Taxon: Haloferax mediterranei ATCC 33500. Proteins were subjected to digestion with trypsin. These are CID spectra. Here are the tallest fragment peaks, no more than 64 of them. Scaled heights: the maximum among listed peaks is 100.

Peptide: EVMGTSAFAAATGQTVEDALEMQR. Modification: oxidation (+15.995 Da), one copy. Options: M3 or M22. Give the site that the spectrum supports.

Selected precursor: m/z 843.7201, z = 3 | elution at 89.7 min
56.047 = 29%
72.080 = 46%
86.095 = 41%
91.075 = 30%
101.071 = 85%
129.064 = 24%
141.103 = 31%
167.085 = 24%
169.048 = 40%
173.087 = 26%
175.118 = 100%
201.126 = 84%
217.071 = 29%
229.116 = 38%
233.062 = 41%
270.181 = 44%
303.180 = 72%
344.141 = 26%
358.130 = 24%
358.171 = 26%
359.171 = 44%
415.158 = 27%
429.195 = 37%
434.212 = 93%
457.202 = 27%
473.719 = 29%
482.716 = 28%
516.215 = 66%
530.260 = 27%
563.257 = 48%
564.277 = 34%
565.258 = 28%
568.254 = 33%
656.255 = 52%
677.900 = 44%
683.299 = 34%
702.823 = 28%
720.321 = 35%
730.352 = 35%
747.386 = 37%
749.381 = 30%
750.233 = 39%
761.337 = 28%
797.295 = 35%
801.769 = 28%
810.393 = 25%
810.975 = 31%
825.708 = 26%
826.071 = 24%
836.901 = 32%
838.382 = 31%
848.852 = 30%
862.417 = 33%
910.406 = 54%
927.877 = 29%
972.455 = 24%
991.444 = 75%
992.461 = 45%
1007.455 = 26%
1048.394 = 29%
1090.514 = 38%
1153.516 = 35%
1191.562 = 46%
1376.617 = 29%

There is a fit between y3 at 434.212, b9 at 910.406 and y8 at 991.444 and M3, and none between y3 at 434.212, b9 at 910.406 and y8 at 991.444 and M22. The modification sits at M3, so the peptide is EVM[Oxidation]GTSAFAAATGQTVEDALEMQR.

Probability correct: 99%
Peaks accounted for:
* 175.118 = y1
* 303.180 = y2
* 434.212 = y3
* 563.257 = y4
* 747.386 = y6
* 862.417 = y7
* 991.444 = y8
* 1090.514 = y9
* 1191.562 = y10
* 810.393 = y15++
* 229.116 = b2
* 910.406 = b9
* 1153.516 = b12
* 730.352 = y6-NH3
* 836.901 = y16-H2O++
* 415.158 = b4-H2O
* 516.215 = b5-H2O
* 201.126 = a2
* 344.141 = internal VED
* 358.171 = internal ATGQ
* 429.195 = internal EDAL
* 72.080 = Imm-V
* 86.095 = Imm-L/I
* 101.071 = Imm-Q